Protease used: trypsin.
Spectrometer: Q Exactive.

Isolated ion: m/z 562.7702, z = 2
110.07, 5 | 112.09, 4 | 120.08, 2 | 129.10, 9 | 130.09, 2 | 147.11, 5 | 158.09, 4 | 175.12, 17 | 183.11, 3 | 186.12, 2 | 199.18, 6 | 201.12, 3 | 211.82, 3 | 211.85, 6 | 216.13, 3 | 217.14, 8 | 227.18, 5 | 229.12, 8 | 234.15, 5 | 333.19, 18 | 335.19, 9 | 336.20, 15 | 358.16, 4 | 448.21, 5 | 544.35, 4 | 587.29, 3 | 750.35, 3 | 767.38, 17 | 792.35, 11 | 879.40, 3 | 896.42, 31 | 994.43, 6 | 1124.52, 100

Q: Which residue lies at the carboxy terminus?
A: Arginine (R)

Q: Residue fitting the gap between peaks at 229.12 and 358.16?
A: The two peaks differ by 129.04; this matches glutamate (E), residue mass 129.04.

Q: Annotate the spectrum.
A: {"175.12": "y1", "333.19": "y3", "448.21": "y4", "767.38": "y6", "896.42": "y7", "229.12": "b2", "358.16": "b3", "792.35": "b6", "158.09": "y1-NH3", "587.29": "y5-NH3", "750.35": "y6-NH3", "879.40": "y7-NH3", "994.43": "y8-NH3", "201.12": "a2", "112.09": "immonium R-NH3"}

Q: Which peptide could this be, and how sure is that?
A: LDEYRDASR
ID confidence: secure, 99%

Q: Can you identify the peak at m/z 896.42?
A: Ion y7 is the peak at m/z 896.42: the last 7 residues (EYRDASR), charge 1+.

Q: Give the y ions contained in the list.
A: y1, y3, y4, y6 and y7.

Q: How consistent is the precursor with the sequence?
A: The computed m/z is 562.7702; the error is therefore 0.0 ppm.

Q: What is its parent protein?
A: DNA mismatch repair protein MutS (mutS, P49849), residues 420 to 428.